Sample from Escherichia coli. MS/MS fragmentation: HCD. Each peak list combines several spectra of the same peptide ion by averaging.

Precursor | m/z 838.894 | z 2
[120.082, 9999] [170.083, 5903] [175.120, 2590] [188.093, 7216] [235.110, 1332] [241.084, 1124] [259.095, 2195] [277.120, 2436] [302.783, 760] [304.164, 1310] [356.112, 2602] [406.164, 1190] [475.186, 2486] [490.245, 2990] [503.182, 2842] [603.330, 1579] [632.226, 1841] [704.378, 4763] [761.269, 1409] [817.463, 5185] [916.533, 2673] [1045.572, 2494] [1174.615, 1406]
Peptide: Q[-17.0265]EDFEEVITLWER
Estimated confidence: confident, 99%
Mods: cyclisation to pyroglutamate on Q1
Molecular formula: C76H109N17O26
Backbone bonds with an ion: 11 of 12
Protein match: Acetyltransferase YpeA (ypeA, P76539)
Location: 8-20
Marked peaks: F immonium 120.082 | y_1 175.120 | b_2 241.084 | int. EE 259.095 | int. FE 277.120 | y_2 304.164 | b_3 356.112 | int. FEE 406.164 | a_4 475.186 | y_3 490.245 | b_4 503.182 | y_4 603.330 | b_5 632.226 | y_5 704.378 | b_6 761.269 | y_6 817.463 | y_7 916.533 | y_8 1045.572 | y_9 1174.615